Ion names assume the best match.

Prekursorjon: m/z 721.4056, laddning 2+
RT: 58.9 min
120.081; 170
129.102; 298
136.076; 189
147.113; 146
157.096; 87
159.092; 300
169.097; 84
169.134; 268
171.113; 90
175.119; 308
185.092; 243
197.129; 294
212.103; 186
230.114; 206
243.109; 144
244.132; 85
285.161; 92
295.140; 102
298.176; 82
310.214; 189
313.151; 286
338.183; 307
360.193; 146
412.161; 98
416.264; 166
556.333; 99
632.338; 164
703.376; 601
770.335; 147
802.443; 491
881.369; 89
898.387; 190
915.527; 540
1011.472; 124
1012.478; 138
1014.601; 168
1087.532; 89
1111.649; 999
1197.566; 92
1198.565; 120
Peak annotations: 175.119 (y1 +R), 416.264 (y4 +VAA), 632.338 (y6 +TD), 703.376 (y7 +A), 802.443 (y8 +V), 915.527 (y9 +L), 1014.601 (y10 +V), 1111.649 (y11 +P), 556.333 (y11++), 230.114 (b3 +AGT), 212.103 (b3-H2O), 313.151 (b4-H2O), 169.134 (internal PV-CO), 171.113 (internal VA), 197.129 (internal PV), 298.176 (internal TPV), 310.214 (internal PVL)
Candidates: {"AGTTPVLVATDVAAR": "almost certain"}
Molecular formula: C62H108N18O21 | Calculated monoisotopic mass: 1440.7936 Da | Precursor error: +2.1 ppm | Neutral mass: 1440.797 Da | Residues whose order the peaks leave open: A1-T3, T10-D11, V12-A14

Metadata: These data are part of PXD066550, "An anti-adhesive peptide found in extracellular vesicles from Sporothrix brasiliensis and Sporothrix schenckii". The biological source of the sample is Sporothrix sp. Digestion: trypsin. The measurements used Orbitrap Exploris 480 as the mass spectrometer and HCD for fragmentation.